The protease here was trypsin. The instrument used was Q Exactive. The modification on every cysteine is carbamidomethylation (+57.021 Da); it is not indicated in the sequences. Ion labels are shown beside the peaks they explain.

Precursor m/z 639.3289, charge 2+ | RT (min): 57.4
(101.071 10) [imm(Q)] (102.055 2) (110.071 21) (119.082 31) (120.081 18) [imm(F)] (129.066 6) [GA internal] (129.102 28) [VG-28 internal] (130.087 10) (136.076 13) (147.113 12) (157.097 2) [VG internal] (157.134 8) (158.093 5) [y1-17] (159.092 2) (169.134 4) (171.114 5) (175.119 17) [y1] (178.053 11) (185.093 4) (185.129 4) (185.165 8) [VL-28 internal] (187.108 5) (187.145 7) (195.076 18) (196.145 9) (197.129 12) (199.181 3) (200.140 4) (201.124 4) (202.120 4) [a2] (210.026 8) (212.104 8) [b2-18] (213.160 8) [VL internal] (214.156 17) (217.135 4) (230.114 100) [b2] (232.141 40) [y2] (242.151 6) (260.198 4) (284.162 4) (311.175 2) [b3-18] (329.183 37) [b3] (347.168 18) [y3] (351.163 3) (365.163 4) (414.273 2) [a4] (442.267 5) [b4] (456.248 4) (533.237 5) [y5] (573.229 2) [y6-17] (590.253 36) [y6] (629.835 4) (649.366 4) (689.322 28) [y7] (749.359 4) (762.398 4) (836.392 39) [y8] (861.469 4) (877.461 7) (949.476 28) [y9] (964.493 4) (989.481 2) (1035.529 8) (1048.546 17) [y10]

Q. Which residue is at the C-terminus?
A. It is arginine (R).

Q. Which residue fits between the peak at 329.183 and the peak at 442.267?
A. The step is 113.084; leucine or isoleucine (L/I) has residue mass 113.084 and matches it.

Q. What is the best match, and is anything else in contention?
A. TQVLFVGADDGR 99%

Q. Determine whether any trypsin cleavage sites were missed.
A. Zero.

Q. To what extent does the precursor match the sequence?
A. theoretical_mz=639.3279; error=+1.6 ppm.